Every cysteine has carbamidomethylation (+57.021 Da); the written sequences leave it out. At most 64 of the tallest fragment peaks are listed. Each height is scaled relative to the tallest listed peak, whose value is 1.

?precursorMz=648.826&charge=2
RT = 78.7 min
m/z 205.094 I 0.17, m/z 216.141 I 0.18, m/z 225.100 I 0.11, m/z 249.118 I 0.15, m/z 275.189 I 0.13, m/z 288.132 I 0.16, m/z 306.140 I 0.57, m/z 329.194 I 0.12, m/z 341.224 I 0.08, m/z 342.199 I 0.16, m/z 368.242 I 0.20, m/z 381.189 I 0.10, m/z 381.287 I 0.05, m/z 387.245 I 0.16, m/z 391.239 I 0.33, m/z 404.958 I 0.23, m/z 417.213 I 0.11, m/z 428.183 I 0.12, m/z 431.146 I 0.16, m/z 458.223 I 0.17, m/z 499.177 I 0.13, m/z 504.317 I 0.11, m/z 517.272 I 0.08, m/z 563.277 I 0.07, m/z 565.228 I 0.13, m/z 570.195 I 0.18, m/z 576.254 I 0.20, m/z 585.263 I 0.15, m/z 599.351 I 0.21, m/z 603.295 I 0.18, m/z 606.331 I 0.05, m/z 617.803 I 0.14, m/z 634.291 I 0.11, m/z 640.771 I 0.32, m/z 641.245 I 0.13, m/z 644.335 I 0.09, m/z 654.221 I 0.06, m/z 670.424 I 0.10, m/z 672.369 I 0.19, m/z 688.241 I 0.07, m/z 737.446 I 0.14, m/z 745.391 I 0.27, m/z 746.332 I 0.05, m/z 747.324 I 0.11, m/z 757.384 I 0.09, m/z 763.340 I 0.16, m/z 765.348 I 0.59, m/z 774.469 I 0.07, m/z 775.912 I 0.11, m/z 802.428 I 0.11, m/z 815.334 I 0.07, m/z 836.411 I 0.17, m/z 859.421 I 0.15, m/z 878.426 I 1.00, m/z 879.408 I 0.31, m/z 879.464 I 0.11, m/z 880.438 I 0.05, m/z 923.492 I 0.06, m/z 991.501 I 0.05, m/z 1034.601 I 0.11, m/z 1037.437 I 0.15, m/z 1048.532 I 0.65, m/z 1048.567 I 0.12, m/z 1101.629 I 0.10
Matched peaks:
563.277,y4
765.348,y6
878.426,y7
991.501,y8
1048.532,y9
306.140,b3
747.324,y6-H2O
288.132,b3-H2O
342.199,int(ILD)
Interpretation: TFGILDSTWEK - near certain, 99%
PTMs: none
Calculated monoisotopic mass: 1295.6398 Da
Bond coverage: 5 of 10
Organism: Schizosaccharomyces pombe
Observed mass: 1295.637 Da

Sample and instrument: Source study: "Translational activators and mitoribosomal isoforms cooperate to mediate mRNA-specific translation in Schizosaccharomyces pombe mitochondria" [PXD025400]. Sample: Schizosaccharomyces pombe 927. Recorded for this sample: material: mitochondria; extract: anti-cMyc immunoprecipitate. Digestion enzyme: trypsin. Acquisition was done on timsTOF Pro.